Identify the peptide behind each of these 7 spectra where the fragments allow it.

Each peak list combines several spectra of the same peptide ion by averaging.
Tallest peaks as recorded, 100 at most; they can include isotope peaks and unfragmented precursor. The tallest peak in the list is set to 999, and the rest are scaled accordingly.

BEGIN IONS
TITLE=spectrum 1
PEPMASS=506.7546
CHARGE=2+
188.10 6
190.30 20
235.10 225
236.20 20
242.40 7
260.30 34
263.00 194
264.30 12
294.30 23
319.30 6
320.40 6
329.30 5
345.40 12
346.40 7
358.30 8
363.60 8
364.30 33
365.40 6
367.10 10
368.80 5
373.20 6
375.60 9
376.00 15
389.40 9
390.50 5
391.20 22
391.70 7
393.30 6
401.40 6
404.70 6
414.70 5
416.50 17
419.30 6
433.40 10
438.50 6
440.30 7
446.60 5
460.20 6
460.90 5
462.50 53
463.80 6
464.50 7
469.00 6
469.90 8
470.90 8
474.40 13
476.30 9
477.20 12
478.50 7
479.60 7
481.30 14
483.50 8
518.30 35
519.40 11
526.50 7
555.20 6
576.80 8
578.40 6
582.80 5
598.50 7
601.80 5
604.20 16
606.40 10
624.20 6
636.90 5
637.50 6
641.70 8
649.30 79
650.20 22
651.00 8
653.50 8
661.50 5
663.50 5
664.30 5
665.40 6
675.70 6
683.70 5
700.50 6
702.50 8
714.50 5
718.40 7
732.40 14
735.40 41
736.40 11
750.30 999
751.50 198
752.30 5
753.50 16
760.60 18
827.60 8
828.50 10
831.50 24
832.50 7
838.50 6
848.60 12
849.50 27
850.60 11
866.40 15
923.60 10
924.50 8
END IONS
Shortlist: {"YVTMEELK": "99%"}
Fragment matches:
ion	m/z
y_6	750.30
a_2	235.10
b_2	263.00
y_5	649.30
b_6-H2O	735.40
y_4	518.30
y_2	260.30
b_3	364.30
y_7	849.50
y_7-H2O	831.50
y_5 13C	650.20
y_7 13C	850.60
b_6-H2O 13C	736.40
y_4 13C	519.40
y_7-H2O 13C	832.50
b_3 13C	365.40

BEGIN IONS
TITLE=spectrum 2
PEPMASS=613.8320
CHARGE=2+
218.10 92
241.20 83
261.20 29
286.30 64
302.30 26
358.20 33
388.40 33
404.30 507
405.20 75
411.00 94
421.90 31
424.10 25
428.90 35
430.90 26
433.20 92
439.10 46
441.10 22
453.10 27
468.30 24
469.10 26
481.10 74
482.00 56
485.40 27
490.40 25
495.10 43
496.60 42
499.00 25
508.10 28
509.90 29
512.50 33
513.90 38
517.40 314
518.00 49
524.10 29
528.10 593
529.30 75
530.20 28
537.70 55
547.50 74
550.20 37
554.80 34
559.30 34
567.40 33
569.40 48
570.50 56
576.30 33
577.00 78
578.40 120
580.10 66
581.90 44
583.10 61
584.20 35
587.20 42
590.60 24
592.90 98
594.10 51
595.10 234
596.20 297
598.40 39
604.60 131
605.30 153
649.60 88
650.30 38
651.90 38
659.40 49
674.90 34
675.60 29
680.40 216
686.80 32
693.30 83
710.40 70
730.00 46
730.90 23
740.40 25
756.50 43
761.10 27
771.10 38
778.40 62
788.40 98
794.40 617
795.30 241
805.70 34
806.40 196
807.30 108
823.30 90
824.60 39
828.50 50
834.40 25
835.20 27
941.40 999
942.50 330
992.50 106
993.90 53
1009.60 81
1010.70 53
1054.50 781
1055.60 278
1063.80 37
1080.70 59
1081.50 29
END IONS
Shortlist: {"TALFNYLWAK": "99%"}
Fragment matches:
ion	m/z
y_7	941.40
y_8	1054.50
y_6	794.40
y_8++	528.10
y_3	404.30
y_7 13C	942.50
y_4	517.40
y_8 13C	1055.60
y_6 13C	795.30
y_5	680.40
b_7-NH3	806.40
parent-H2O++	604.60
b_7-NH3 13C	807.30
b_8-NH3	992.50
y_2	218.10
b_4	433.20
b_7	823.30
b_6-NH3	693.30
b_8	1009.60
b_6	710.40
b_8 13C	1010.70

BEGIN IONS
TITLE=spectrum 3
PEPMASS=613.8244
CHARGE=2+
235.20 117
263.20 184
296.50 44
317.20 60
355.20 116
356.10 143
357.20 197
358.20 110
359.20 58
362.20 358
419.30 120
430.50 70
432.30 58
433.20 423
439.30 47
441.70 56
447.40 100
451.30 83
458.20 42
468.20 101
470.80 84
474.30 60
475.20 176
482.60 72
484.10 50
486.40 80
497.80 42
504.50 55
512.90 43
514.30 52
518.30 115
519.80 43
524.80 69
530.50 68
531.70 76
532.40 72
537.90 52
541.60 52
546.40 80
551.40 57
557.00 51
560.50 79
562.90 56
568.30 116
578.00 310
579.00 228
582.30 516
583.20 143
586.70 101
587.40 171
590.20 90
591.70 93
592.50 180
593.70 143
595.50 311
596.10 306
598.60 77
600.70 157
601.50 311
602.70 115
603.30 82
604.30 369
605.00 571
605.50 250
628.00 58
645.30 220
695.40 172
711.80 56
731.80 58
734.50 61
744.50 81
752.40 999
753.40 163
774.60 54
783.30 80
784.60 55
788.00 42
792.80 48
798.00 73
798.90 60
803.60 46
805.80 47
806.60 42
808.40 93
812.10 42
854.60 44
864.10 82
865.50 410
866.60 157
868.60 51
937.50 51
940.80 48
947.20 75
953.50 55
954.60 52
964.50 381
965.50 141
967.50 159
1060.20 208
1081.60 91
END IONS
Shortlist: {"VYVLGLYEDR": "99%"}
Fragment matches:
ion	m/z
y_6	752.40
parent-H2O++	605.00
y_4	582.30
y_7++	433.20
y_7	865.50
y_8	964.50
b_3	362.20
b_6	645.30
b_2	263.20
b_4	475.20
y_5	695.40
y_6 13C	753.40
y_7 13C	866.60
y_4 13C	583.20
y_8 13C	965.50
y_3	419.30
a_2	235.20
a_4	447.40
b_7	808.40
b_5	532.40
b_5-H2O	514.30
b_8	937.50

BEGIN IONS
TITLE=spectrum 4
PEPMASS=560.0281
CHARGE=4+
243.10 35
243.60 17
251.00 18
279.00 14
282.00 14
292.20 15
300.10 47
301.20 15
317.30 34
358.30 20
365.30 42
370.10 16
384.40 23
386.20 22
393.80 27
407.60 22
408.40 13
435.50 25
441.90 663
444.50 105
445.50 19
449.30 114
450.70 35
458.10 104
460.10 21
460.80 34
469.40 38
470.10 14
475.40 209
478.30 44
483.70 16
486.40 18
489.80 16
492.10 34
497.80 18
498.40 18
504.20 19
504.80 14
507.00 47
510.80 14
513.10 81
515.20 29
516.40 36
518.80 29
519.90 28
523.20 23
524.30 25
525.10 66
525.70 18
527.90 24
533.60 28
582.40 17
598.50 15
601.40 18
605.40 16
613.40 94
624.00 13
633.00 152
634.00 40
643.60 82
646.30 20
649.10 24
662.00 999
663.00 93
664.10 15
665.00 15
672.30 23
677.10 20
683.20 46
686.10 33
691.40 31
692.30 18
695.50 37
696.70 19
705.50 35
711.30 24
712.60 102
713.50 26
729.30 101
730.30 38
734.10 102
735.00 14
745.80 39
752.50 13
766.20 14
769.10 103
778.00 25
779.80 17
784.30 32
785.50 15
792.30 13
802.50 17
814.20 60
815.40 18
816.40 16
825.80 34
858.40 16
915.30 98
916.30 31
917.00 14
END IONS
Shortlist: {"YKDYLMTPVGNPEGADKPNK": "99%"}
Fragment matches:
ion	m/z
y_13++	662.00
y_13+++	441.90
y_14+++	475.40
b_7++	458.10
y_14++	712.60
y_7	729.30
b_7	915.30
y_12++	613.40
b_6	814.20
b_5	683.20
y_7 13C	730.30
b_7 13C	916.30
y_7-H2O	711.30
y_6	672.30

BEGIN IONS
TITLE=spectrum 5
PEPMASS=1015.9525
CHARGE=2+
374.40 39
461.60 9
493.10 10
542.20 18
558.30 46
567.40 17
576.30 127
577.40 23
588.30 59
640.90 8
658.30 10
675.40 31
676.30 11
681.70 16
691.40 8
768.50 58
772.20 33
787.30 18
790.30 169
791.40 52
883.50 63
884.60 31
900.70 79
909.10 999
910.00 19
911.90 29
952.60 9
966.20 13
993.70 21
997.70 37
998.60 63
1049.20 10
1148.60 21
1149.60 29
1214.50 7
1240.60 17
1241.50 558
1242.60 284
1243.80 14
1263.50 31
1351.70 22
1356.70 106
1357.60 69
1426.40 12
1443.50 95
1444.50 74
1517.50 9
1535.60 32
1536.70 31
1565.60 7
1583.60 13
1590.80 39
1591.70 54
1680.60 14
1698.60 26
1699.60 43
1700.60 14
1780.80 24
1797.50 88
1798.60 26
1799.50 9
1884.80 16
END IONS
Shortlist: {"VDPEFSDPNFDSNAYVSK": "99%"}
Fragment matches:
ion	m/z
y_16++	909.10
y_11	1241.50
y_11 13C	1242.60
b_7	790.30
y_12	1356.70
y_13	1443.50
b_16	1797.50
y_13 13C	1444.50
y_12 13C	1357.60
y_8	883.50
b_5	588.30
y_7	768.50
b_7 13C	791.40
y_14	1590.80
b_7-H2O	772.20
b_14	1535.60
b_11	1263.50
y_8 13C	884.60
b_14 13C	1536.70
b_6	675.40
b_16 13C	1798.60
b_15	1698.60
b_16-NH3	1780.80
b_10	1148.60
b_17	1884.80
b_6 13C	676.30

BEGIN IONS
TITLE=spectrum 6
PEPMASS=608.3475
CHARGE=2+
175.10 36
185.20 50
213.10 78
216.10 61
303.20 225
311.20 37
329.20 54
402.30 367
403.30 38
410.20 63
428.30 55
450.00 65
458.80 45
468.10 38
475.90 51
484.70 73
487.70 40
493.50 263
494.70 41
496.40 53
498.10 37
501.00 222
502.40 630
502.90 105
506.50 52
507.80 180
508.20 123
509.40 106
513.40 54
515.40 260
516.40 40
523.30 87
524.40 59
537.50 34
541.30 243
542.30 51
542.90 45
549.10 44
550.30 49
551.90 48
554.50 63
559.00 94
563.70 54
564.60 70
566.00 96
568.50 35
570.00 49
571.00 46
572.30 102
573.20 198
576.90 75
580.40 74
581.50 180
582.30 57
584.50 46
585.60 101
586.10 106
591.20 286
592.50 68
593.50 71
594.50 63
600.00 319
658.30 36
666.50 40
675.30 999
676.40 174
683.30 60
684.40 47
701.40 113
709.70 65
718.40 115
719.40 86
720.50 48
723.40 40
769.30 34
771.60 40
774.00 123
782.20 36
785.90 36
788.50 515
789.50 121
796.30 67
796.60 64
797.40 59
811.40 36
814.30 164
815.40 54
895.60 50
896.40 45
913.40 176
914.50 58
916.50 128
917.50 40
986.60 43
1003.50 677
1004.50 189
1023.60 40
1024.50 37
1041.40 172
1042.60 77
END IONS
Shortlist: {"VLSQLC[+57.0215]IVQR": "99%"}
Fragment matches:
ion	m/z
y_5	675.30
y_8	1003.50
y_8++	502.40
y_6	788.50
y_3	402.30
y_4	515.40
b_5	541.30
y_2	303.20
y_8 13C	1004.50
b_8	913.40
y_5 13C	676.40
b_9	1041.40
b_7	814.30
y_7	916.50
y_6 13C	789.50
b_6	701.40
y_9++	559.00
b_5-H2O	523.30
b_2	213.10
b_9 13C	1042.60
b_4-H2O	410.20
b_6-H2O	683.30
b_8 13C	914.50
b_4	428.30
b_7 13C	815.40
b_5 13C	542.30
a_2	185.20
y_7 13C	917.50
b_9-H2O	1023.60
y_4 13C	516.40
y_3 13C	403.30
y_1	175.10
y_5-NH3	658.30

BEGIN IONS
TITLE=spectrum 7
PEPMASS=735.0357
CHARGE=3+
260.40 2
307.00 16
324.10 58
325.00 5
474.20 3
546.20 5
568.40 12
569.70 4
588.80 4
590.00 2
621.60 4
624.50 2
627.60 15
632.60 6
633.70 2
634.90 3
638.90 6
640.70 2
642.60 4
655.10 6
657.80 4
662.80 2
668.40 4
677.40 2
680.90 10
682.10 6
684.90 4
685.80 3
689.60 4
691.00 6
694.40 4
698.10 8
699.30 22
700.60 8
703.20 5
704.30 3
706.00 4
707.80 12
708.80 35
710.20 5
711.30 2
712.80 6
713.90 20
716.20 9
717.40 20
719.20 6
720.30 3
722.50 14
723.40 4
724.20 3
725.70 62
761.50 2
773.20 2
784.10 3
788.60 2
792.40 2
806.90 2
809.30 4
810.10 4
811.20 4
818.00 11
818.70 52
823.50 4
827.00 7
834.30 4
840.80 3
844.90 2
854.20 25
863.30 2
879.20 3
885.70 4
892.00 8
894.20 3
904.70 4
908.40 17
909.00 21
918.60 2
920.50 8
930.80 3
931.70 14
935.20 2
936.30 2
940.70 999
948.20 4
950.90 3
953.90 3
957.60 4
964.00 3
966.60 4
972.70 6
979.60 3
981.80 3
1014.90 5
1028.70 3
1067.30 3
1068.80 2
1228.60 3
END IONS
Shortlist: {"YC[+57.0215]PFPETIQM[+15.9949]PALLHELK": "60%", "something else": "40%"}
Fragment matches:
ion	m/z
y_16++	940.70
b_2	324.10
y_14++	818.70
b_12-H2O++	717.40

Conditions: The origin of the sample is Schizosaccharomyces pombe. These are CID spectra. Fragment masses are of low resolution, good to about 0.5 m/z.